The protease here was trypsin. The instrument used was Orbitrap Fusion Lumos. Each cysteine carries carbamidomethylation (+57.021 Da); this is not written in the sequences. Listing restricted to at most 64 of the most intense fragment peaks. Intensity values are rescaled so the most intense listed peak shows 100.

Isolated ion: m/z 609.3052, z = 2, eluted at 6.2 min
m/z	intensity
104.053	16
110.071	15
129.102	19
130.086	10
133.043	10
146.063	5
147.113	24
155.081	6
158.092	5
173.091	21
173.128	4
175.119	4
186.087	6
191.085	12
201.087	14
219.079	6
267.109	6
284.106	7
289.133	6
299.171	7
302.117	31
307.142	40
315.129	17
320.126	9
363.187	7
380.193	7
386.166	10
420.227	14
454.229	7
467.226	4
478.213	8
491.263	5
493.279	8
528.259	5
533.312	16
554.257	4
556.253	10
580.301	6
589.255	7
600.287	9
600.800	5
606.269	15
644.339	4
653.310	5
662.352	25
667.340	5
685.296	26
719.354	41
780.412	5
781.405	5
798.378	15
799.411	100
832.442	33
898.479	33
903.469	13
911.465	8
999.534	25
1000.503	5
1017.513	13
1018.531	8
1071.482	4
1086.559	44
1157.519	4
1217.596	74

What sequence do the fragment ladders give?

The neutral mass calculated from the precursor m/z 609.3052 and charge 2+ is 1216.596 Da.

y series, C-terminal end first, starting from the mass of water plus a proton (19.018):
y1 147.113: +128.095 = K
y2 307.142: +160.029 = C(+57.02)
y3 420.227: +113.085 = L/I
y4 533.312: +113.085 = L/I
y5 662.352: +129.040 = E
y6 799.411: +137.059 = H
y7 898.479: +99.068 = V
y8 999.534: +101.055 = T
y9 1086.559: +87.025 = S
Step from the last y ion to MH+: 131.04 = M

The b ladder begins at 1.007 (a proton) and is read from the N-terminus:
b2 219.079: +218.072 = tentatively A + M(+15.99), or M + S, order unknown
b3 320.126: +101.047 = T
b5 556.253: +236.127 = tentatively H + V, order unknown
b6 685.296: +129.043 = E
b7 798.378: +113.082 = L/I
b8 911.465: +113.087 = L/I
The last b ion falls 288.13 short of MH+ minus water, which corresponds to tentatively C(+57.02) + K, order unknown

matched_peptide = MSTVHEILCK; calculated_mass = 1216.594 Da. The mass differences alone cannot distinguish L from I.

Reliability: very strong
Peaks accounted for: 104.053 (imm. M); 110.071 (imm. H); 129.102 (y1-H2O); 130.086 (y1-NH3); 133.043 (imm. C(cam)); 147.113 (y1); 191.085 (a2); 219.079 (b2); 267.109 (internal HE); 289.133 (y2-H2O); 302.117 (b3-H2O); 307.142 (y2); 320.126 (b3); 380.193 (internal HEI); 420.227 (y3); 467.226 (internal TVHE); 491.263 (y8-H2O(2+)); 493.279 (internal HEIL); 528.259 (a5); 533.312 (y4); 556.253 (b5); 644.339 (y5-H2O); 662.352 (y5); 685.296 (b6); 781.405 (y6-H2O); 798.378 (b7); 799.411 (y6); 898.479 (y7); 911.465 (b8); 999.534 (y8); 1086.559 (y9); 1217.596 (p)